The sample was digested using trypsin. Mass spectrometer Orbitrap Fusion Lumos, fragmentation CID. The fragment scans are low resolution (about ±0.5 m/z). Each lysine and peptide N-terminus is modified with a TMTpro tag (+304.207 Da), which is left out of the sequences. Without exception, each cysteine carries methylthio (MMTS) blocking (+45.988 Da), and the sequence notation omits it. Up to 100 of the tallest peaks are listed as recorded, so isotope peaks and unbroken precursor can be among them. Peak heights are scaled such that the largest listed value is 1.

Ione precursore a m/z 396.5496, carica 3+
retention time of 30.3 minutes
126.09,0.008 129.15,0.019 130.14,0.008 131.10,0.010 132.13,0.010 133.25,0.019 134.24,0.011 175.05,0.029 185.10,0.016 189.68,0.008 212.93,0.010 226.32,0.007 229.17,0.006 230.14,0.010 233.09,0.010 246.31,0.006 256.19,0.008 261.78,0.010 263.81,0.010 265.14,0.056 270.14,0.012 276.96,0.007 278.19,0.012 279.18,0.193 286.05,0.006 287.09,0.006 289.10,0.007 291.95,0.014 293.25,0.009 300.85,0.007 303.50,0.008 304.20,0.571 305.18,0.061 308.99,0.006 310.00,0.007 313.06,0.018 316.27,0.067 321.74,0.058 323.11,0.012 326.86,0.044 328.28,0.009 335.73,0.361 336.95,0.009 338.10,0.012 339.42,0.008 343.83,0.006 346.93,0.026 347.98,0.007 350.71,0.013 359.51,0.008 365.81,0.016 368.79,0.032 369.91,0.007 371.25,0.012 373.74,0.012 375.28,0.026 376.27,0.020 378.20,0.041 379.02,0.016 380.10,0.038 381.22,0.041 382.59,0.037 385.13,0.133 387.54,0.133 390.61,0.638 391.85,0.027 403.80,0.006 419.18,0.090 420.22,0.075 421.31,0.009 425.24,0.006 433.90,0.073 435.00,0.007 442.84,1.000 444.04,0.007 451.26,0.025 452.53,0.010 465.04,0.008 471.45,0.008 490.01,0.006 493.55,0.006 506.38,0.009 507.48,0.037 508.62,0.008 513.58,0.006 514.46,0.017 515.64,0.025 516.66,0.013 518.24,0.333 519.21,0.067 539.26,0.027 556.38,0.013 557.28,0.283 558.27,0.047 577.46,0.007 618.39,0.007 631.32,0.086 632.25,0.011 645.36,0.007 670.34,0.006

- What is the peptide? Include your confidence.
  DHIVDER - 0.99

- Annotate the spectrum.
  442.84 [b5²⁺], 390.61 [prec-H2O³⁺], 304.20 [y2], 335.73 [b3²⁺], 518.24 [y4], 557.28 [b2], 279.18 [b2²⁺], 385.13 [b4²⁺ or y6²⁺], 419.18 [y3], 631.32 [y5], 519.21 [y4+i], 316.27 [y5²⁺], 558.27 [b2+i], 507.48 [b6²⁺], 175.05 [y1], 539.26 [b2-H2O], 632.25 [y5+i]

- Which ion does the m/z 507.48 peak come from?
  That's b6²⁺ at m/z 507.48, in other words the first 6 residues (DHIVDE), charge 2+.

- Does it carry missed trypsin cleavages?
  No missed cleavages.

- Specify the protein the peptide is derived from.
  Netrin receptor UNC5C (UNC5C, O95185), residues 104 to 110.